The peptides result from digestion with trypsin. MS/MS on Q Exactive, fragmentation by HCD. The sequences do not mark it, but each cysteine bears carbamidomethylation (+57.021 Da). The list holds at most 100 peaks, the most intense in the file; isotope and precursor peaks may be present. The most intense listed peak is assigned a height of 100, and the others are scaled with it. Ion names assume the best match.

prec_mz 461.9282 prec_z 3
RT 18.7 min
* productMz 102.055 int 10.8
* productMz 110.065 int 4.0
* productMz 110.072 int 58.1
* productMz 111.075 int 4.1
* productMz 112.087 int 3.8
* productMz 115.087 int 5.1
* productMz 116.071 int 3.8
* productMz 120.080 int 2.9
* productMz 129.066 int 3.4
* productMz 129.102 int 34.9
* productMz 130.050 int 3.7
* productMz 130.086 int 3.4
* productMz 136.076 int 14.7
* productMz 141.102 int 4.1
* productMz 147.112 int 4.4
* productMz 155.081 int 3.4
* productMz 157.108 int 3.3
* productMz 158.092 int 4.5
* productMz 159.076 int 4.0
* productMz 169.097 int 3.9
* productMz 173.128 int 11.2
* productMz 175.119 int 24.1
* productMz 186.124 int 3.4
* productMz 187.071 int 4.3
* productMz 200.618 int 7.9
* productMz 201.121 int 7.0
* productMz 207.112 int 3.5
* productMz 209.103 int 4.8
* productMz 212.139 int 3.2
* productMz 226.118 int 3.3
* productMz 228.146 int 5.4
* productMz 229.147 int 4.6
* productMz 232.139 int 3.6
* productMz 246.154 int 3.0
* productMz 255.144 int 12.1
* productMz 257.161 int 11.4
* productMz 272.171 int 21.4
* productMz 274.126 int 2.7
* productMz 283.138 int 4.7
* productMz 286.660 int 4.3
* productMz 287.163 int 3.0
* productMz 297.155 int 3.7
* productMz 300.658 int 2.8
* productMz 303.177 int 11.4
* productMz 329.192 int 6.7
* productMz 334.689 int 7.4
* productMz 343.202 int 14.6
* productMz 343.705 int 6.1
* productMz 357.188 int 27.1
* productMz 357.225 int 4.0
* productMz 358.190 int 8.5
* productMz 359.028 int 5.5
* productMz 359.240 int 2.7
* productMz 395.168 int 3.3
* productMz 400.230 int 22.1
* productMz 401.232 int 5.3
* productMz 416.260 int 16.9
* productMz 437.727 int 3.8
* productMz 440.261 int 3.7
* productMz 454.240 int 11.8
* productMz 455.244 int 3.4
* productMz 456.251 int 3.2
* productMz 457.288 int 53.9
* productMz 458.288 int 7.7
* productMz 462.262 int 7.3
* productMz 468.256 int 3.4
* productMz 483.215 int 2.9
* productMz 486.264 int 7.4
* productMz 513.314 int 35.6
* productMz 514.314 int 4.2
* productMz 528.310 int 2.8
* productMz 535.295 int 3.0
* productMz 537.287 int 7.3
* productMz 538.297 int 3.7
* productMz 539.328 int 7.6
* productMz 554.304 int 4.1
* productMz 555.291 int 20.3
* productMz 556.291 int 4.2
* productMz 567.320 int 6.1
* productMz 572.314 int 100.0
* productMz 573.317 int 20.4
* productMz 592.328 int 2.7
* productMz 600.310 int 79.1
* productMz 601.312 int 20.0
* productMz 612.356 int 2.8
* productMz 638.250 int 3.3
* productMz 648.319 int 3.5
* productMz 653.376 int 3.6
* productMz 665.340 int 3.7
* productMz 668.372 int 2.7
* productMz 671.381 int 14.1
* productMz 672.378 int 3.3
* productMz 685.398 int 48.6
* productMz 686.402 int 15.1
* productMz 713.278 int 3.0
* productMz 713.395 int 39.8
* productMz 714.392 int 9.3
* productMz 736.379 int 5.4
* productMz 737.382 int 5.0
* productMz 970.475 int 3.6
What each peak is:
| m/z | ion |
|---|---|
| 102.055 | E immonium |
| 112.087 | R-NH3 immonium |
| 157.108 | y1-H2O+ |
| 158.092 | y1-NH3+ |
| 173.128 | a2+ |
| 175.119 | y1+ |
| 186.124 | GK internal |
| 255.144 | y2-NH3+ |
| 272.171 | y2+ |
| 286.660 | y5++ |
| 287.163 | y5++ iso1 |
| 300.658 | b5++ |
| 357.225 | b3+ |
| 440.261 | y4-NH3+ |
| 457.288 | y4+ |
| 458.288 | y4+ iso1 |
| 468.256 | b4-H2O+ |
| 486.264 | b4+ |
| 555.291 | y5-NH3+ |
| 556.291 | y5-NH3+ iso1 |
| 572.314 | y5+ |
| 573.317 | y5+ iso1 |
| 592.328 | y10++ |
| 600.310 | b5+ |
| 601.312 | b5+ iso1 |
| 671.381 | y6+ |
| 672.378 | y6+ iso1 |
| 685.398 | a6+ |
| 686.402 | a6+ iso1 |
| 713.395 | b6+ |
| 714.392 | b6+ iso1 |
First choice: TVRENIVN[+0.9840]GKPR [almost certain]
Modifications: deamidation on N8
Chemical formula: C58H102N20O19
Theoretical neutral mass: 1382.7630 Da
Precursor error: -0.2 ppm
Matched intensity: 52%
Precursor neutral mass: 1382.763 Da